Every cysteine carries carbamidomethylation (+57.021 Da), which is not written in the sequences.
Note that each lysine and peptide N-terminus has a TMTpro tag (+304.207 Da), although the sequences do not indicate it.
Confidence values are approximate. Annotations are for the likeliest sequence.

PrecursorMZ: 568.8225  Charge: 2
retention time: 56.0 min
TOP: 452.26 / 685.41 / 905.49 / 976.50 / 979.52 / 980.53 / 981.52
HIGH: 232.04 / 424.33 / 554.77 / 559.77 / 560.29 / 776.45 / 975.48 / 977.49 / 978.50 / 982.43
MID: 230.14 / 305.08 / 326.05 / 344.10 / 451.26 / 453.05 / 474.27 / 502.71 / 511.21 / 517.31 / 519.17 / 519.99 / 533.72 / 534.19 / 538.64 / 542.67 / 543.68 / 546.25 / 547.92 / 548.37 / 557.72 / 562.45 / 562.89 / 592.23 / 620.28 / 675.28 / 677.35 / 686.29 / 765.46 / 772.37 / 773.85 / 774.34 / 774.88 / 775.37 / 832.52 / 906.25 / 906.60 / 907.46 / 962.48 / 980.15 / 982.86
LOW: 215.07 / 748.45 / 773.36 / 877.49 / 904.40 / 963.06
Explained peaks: 215.07 -> y2-17; 232.04 -> y2; 344.10 -> y3-17; 424.33 -> a1; 452.26 -> b1; 517.31 -> y5; 559.77 -> precursor-18^2; 620.28 -> b3; 677.35 -> b4; 685.41 -> y7; 686.29 -> y7 M+1; 748.45 -> a5; 776.45 -> b5; 877.49 -> a6; 905.49 -> b6; 962.48 -> b7
Proposed sequence: FPAGVEGR (99%)
Modified residues: only the fixed ones; Monoisotopic mass: 1135.6310 Da; Mass error: -0.5 ppm; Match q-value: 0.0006; Precursor neutral mass: 1135.630 Da; Order not shown by the fragments: P2-A3

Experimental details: The sample analysed here came from Streptomyces formicae. The sample: material: whole-cell biomass; medium: SFM agar; time: 5 days growth. The digestion used trypsin. Tandem mass spectra were obtained on Orbitrap Eclipse by means of CID fragmentation. Expect fragment mass errors of up to 0.5 m/z.